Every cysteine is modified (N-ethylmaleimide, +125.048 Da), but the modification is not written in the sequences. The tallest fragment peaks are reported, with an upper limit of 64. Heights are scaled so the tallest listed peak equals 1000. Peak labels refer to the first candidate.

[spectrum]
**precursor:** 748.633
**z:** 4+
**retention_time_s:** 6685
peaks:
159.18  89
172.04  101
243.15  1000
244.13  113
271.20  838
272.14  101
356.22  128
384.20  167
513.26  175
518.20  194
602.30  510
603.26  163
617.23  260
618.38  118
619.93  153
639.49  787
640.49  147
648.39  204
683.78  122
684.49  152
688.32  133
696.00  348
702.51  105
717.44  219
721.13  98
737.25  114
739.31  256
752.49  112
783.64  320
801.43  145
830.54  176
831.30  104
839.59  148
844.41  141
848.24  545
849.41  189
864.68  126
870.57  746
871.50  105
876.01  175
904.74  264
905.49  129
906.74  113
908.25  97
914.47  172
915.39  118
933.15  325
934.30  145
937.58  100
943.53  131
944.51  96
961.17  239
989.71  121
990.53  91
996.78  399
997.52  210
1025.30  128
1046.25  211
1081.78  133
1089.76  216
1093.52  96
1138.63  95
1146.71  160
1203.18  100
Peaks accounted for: 243.15 (a2) | 271.20 (b2) | 870.57 (y26^3) | 848.24 (y17^2) | 602.30 (y6) | 996.78 (y20^2) | 783.64 (y16^2) | 904.74 (y18^2) | 961.17 (y19^2) | 717.44 (y7) | 1046.25 (y21^2) | 648.39 (y13^2) | 830.54 (y8) | 384.20 (b3) | 603.26 (y6 13C) | 619.93 (y12^2) | 1081.78 (y22^2 or b21^2) | 943.53 (y9) | 1025.30 (b20^2) | 356.22 (a3) | 944.51 (y9 13C)
Leading candidate: [+42.0106]-DLLPSDM[+15.9949]AVALLEAQAGTGHIIDPATSAR (75%)
Precursor neutral mass: 2990.503 Da

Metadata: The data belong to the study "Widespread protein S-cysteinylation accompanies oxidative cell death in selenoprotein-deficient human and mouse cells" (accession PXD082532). Species in the dataset: Homo sapiens and Mus musculus. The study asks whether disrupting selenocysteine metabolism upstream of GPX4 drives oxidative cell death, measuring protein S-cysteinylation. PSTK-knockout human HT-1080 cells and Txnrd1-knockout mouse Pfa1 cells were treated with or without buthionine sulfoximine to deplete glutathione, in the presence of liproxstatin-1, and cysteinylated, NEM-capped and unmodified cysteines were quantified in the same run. Conditions of this sample: extract: in-gel tryptic digest. Digestion protease: trypsin. Instrument used: Orbitrap Fusion Lumos. Fragmentation used: HCD. The fragment scans are low resolution (about ±0.5 m/z).